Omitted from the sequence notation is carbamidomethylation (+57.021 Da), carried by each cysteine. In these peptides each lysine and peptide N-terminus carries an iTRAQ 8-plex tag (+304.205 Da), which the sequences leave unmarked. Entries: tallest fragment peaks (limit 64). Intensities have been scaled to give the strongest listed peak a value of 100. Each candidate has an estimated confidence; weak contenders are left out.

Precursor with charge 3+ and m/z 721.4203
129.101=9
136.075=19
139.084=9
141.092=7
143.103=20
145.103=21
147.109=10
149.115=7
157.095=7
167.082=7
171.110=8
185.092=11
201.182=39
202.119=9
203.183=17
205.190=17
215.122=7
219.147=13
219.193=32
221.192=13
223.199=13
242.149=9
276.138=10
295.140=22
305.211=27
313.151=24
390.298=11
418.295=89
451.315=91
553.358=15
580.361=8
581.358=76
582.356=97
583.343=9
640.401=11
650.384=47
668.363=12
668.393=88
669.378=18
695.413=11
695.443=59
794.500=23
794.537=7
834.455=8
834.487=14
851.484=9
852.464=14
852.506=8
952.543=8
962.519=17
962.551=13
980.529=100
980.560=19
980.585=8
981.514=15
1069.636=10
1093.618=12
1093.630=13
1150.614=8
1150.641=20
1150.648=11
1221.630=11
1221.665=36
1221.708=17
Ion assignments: 451.315 [y1], 582.356 [y2], 695.443 [y3], 794.500 [y4], 1069.636 [y7], 418.295 [b1], 581.358 [b2], 668.393 [b3], 852.464 [b5], 980.529 [b6], 1093.618 [b7], 1150.641 [b8], 1221.665 [b9], 583.343 [y8-NH3++], 650.384 [b3-H2O], 834.455 [b5-H2O], 962.519 [b6-H2O], 390.298 [a1], 553.358 [a2], 640.401 [a3], 952.543 [a6], 157.095 [SP-CO internal], 167.082 [SP-H2O internal], 171.110 [IG internal], 185.092 [SP internal], 242.149 [QI internal], 295.140 [PSQ-H2O internal], 313.151 [PSQ internal], 136.075 [Y immonium], 305.211 [whole tag]
Putative IDs:
1. LYSPSQIGAFVLMK (near certain, 99%)
Elemental formula: C87[13C]14H164N22[15N]2O25S; Theoretical neutral mass: 2161.2431 Da; Precursor error: -1.8 ppm; Intensity explained: 68%; Backbone bonds with an ion: 12 of 13; Source protein: Stress-70 protein, mitochondrial (HSPA9, A0ABI7Z9Y6); Precursor neutral mass: 2161.239 Da; Residues whose order the peaks leave open: P4-S5

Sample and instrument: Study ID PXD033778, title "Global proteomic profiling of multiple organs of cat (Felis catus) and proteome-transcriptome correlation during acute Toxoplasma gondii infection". Sampled organism(s): Felis catus. Proteins were subjected to digestion with trypsin. The instrument was TripleTOF 5600.